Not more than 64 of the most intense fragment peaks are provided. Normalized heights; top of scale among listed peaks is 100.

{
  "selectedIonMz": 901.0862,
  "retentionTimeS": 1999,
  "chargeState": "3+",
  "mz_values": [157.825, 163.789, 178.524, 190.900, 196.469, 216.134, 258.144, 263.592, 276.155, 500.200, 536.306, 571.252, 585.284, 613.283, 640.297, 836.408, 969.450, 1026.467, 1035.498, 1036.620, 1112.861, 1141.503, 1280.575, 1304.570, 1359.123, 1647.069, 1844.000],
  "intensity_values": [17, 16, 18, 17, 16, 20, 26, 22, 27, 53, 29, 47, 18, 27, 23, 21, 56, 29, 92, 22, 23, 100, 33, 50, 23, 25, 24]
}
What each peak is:
y2 276.155
y4 536.306
y9 1035.498
b9 969.450
b10 1026.467
b11 1141.503
b11 2+ 571.252
b12 1304.570
y2-H2O 258.144
b8-H2O 836.408
internal SK 216.134
internal PSAED 500.200
internal PSAEDI 613.283
Candidates:
* AHRPAYGTDGDYFSKPSAEDIFEK | 90%
Calculated mass: 2700.2456 Da
Error: -3.3 ppm
Cleavages seen: 7 of 23
Protein: 3-methyl-2-oxobutanoate dehydrogenase (2-methylpropanoyl-transferring) (Fjoh_4512, A5FBA2)
Position in protein: 763-786
Observed mass: 2700.237 Da
Order not shown by the fragments: A1-D9, F13-K15, P16-D20, I21-F22, E23-K24

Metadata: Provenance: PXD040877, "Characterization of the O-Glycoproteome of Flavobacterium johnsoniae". Sample origin: Flavobacterium johnsoniae UW101. Sample conditions: strain: UW101; extract: SDS-PAGE gel bands, trypsin digest. The digesting enzyme was trypsin. Mass spectrometer: Orbitrap Fusion Lumos.